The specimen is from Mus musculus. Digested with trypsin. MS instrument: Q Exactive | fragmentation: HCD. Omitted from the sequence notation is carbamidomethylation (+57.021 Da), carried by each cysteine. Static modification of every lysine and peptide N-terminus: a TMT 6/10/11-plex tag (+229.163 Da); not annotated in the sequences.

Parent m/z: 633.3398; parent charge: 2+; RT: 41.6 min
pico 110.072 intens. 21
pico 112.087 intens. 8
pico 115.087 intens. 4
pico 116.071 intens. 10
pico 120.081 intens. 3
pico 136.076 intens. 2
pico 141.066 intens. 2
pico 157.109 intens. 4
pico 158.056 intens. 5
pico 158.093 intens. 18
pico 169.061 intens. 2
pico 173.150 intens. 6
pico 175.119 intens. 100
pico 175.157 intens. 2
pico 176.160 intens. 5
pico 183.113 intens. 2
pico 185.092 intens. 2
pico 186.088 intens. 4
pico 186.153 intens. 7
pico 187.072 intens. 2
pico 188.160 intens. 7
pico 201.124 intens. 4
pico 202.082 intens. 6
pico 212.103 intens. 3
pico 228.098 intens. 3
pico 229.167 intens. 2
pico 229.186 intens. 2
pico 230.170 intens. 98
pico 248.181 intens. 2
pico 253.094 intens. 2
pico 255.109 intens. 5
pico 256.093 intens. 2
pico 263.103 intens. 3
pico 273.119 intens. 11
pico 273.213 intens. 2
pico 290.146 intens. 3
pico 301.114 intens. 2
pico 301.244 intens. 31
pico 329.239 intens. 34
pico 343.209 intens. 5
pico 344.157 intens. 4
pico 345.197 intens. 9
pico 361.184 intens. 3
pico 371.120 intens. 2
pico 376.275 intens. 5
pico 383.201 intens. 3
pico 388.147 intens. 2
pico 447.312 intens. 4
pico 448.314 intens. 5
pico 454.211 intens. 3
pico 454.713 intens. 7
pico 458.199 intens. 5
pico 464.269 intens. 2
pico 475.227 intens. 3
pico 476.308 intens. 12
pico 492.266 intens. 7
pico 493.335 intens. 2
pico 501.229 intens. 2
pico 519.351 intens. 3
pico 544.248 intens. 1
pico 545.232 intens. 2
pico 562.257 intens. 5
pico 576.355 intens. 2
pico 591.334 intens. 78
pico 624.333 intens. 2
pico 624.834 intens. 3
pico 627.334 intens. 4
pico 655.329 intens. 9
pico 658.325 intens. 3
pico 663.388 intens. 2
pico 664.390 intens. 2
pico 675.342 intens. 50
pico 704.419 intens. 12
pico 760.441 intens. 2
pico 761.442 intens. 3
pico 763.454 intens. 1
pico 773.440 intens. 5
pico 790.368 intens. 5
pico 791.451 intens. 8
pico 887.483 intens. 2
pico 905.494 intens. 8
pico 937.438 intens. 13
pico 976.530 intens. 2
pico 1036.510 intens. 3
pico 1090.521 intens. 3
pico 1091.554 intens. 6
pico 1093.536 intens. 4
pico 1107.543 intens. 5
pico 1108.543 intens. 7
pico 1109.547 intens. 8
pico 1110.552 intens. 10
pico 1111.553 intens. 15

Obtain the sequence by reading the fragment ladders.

With a charge of 2+, the precursor at m/z 633.3398 amounts to 1264.665 Da as a neutral molecule.

The y-ion series, read from the C-terminus, with a start of 19.018 (water plus a proton):
y1 175.119: +156.101 = R
y2 290.146: +115.027 = D
y3 361.184: +71.038 = A
y4 475.227: +114.043 = N
y5 562.257: +87.030 = S
y6 675.342: +113.085 = L/I
y7 790.368: +115.026 = D
y8 937.438: +147.070 = F
Difference between MH+ and the last y ion: 328.23 = V with the terminal +229.16

b ladder as read from the N-terminus, with a proton (1.007) as the base:
b1 329.239: +328.232 = V with the terminal +229.16
b2 476.308: +147.069 = F
b3 591.334: +115.026 = D
b4 704.419: +113.085 = L/I
b5 791.451: +87.032 = S
b6 905.494: +114.043 = N
b7 976.530: +71.036 = A
b8 1091.554: +115.024 = D
What is left from the last b ion to MH+ less water: 156.11 = R

The matched peptide is VFDISNADR, calculated mass 1264.661 Da. Caveat: nothing in these steps tells L from I.

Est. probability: 99%
Assigned peaks: immonium R-NH3 = 112.09; immonium F = 120.08; y1-H2O = 157.11; y1-NH3 = 158.09; y1 = 175.12; internal IS-H2O = 183.11; internal NA = 186.09; internal AD = 187.07; internal IS = 201.12; internal SN = 202.08; tag ion = 230.17; internal FD = 263.10; y2-NH3 = 273.12; y2 = 290.15; internal NAD = 301.11; a1 = 301.24; b1 = 329.24; y3-NH3 = 344.16; y3 = 361.18; internal SNAD = 388.15; a2 = 448.31; y4-NH3 = 458.20; y4 = 475.23; b2 = 476.31; y5-H2O = 544.25; y5-NH3 = 545.23; y5 = 562.26; b3 = 591.33; parent-H2O(2+) = 624.33; parent-H2O(2+) isotope = 624.83; y6 = 675.34; b4 = 704.42; a5 = 763.45; b5-H2O = 773.44; y7 = 790.37; b5 = 791.45; b6-H2O = 887.48; b6 = 905.49; y8 = 937.44; b7 = 976.53; b8 = 1091.55